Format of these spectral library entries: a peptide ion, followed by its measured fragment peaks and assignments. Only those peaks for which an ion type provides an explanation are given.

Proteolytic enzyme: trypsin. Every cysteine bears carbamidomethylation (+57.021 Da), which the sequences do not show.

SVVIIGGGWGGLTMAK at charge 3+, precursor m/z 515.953
	129.1021	27 y1-H2O
	130.0861	13 y1-NH3
	143.1177	10 int(IG-CO)
	147.1126	25 y1
	159.0915	71 imm. W
	159.1125	100 a2
	171.1126	6 int(IG)
	185.1646	73 int(VI-CO)
	187.1074	60 b2
	197.1281	7 int(LT-H2O)
	199.1800	19 int(II-CO)
	200.1389	6 y2-H2O
	201.1233	8 y2-NH3
	213.1593	35 int(VI)
	215.1389	8 int(LT)
	216.1128	8 int(GW-CO)
	218.1495	22 y2
	227.1746	7 int(II)
	228.1338	8 int(IGG)
	244.1076	7 int(GW)
	286.1754	42 b3
	329.1809	6 int(GGLT)
	349.1894	17 y3
	358.1492	8 int(GGGW)
	399.2594	15 b4
	423.7114	8 y8-NH3++
	450.2371	27 y4
	563.3214	8 y5
	620.3419	20 y6
	677.3635	77 y7
	863.4432	6 y8
	977.4811	7 y10
	1034.5068	27 y11
	1147.5919	8 y12
Posterior probability: 0.99

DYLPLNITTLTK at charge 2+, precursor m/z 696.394
	129.1022	15 y1-H2O
	130.0861	5 y1-NH3
	136.0756	18 imm. Y
	147.1126	11 y1
	183.1491	21 int(LP-CO)
	187.1440	3 int(IT-CO)
	197.1286	3 int(IT-H2O)
	200.1394	3 int(LN-CO)
	211.1438	11 int(LP)
	215.1389	9 int(IT)
	228.1342	5 int(LN)
	248.1599	6 y2
	251.1023	100 a2
	279.0971	58 b2
	325.1866	15 int(PLN)
	361.2437	3 y3
	438.2705	6 int(LPLN)
	462.2914	6 y4
	500.8047	21 y9++
	539.3188	4 int(PLNIT)
	563.3386	13 y5
	640.3660	3 int(PLNITT)
	676.4232	7 y6
	790.4664	24 y7
	903.5498	12 y8
	1000.6024	60 y9
	1113.6912	4 y10
Posterior probability: 0.99

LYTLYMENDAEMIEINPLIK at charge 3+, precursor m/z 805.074
	102.0552	12 imm. E
	104.0531	27 imm. M
	129.1021	14 y1-H2O
	130.0862	14 y1-NH3
	136.0755	47 imm. Y
	147.1125	24 y1
	183.1488	14 int(PL-CO)
	187.1434	10 y3++
	197.1283	8 int(TL-H2O)
	201.0866	10 int(AE)
	211.1439	15 int(PL)
	212.1025	7 int(NP)
	215.1386	23 int(TL)
	217.1364	20 int(MI-CO)
	228.1337	10 int(IN)
	243.1336	19 int(IE)
	245.1310	9 int(MI)
	249.1591	28 a2
	260.1964	18 y2
	261.0898	8 int(ME)
	277.1540	27 b2
	324.2269	8 int(PLI)
	325.1865	16 int(INP)
	339.1654	7 int(EIN-H2O)
	357.1764	8 int(EIN)
	359.1180	8 int(END)
	360.1912	24 b3-H2O
	378.2012	27 b3
	430.1546	8 int(ENDA)
	438.2702	10 int(INPL)
	470.3327	67 y4
	473.2748	13 b4-H2O
	490.1588	11 int(MEND)
	491.2870	7 b4
	584.3752	32 y5
	636.3422	7 b5-H2O
	697.4588	55 y6
	767.3759	9 b6-H2O
	808.4905	12 y7-H2O
	826.5012	100 y7
	939.5845	54 y8
	1070.6283	27 y9
	1143.4968	8 b9
	1199.6691	11 y10
	1343.5789	12 b11
Posterior probability: 0.99

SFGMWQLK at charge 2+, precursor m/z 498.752
	120.0807	22 imm. F
	129.1023	9 y1-H2O
	130.0860	4 y1-NH3
	147.1124	7 y1
	159.0913	13 imm. W
	207.1123	100 a2
	235.1071	10 b2
	242.1485	1 int(QL)
	260.1964	7 y2
	292.1285	9 b3
	315.1444	15 int(WQ)
	370.2437	5 y3-H2O
	371.2275	5 y3-NH3
	375.1475	5 int(GMW)
	388.2538	4 y3
	446.1843	1 int(MWQ)
	503.2072	5 int(GMWQ)
	574.3326	11 y4
	705.3708	3 y5
	745.3648	1 y6-NH3
	762.3944	37 y6
Posterior probability: 0.99

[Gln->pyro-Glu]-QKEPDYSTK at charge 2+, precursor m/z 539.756
	101.0711	9 imm. Q
	102.0551	8 imm. E
	129.1022	100 y1-H2O
	130.0862	14 y1-NH3
	136.0754	11 imm. Y
	147.1127	27 y1
	222.1235	35 b2-H2O
	223.1078	15 b2-NH3
	230.1498	4 y2-H2O
	240.1337	45 b2
	248.1604	14 y2
	335.1917	25 y3
	341.1815	3 a3
	351.1660	23 b3-H2O
	369.1765	42 b3
	376.1503	17 int(PDY)
	463.1811	4 int(PDYS)
	480.2456	4 y4-H2O
	498.2545	35 y4
	581.2549	4 b5
	613.2792	12 y5
	710.3341	89 y6
	821.3654	14 y7-H2O
	839.3754	12 y7
Posterior probability: 0.99